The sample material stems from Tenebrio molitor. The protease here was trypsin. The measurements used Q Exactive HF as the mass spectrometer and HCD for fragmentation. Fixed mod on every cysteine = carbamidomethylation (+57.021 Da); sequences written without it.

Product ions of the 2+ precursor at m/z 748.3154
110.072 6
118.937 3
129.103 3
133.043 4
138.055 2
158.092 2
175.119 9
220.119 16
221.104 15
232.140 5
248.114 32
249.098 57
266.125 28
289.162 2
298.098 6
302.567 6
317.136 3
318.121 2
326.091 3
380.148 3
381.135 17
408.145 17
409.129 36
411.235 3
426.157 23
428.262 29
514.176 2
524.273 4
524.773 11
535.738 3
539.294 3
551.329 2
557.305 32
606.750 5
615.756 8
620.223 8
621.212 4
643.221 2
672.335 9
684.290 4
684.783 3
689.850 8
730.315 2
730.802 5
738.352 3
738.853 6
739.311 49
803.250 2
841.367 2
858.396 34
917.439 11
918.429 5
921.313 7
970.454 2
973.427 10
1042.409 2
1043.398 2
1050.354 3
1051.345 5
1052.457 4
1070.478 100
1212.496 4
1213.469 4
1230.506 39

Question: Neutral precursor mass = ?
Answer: Subtract 1.00728 from the m/z and multiply the result by 2: 1494.616 Da.

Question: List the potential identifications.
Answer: QHCPDGEDEPVGR
How sure: very high

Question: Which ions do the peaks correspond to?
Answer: 1070.478 is y10; 249.098 is b2-NH3; 739.311 is parent-H2O++; 1230.506 is y11; 409.129 is b3-NH3; 858.396 is y8; 248.114 is b2-H2O; 557.305 is y5; 428.262 is y4; 266.125 is b2; 426.157 is b3; 408.145 is b3-H2O; 973.427 is y9; 672.335 is y6; 175.119 is y1; 615.756 is y11++; 620.223 is b5-H2O; 921.313 is b8-H2O; 110.072 is imm H; 298.098 is internal HC; 232.140 is y2; 1051.345 is b9-NH3; 606.750 is y11-H2O++; 1052.457 is y10-H2O; 684.290 is y12++; 133.043 is imm C(cam); 621.212 is b5-NH3; 1212.496 is y11-H2O; 539.294 is y5-H2O; 411.235 is y4-NH3; 1050.354 is b9-H2O; 535.738 is y10++; 514.176 is internal PDGED; 643.221 is internal PDGEDE; 158.092 is y1-NH3; 841.367 is y8-NH3

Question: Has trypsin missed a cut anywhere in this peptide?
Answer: No.

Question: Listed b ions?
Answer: b2 and b3.

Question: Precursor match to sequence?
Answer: The mass error is +0.3 ppm, as the calculated m/z is 748.3152.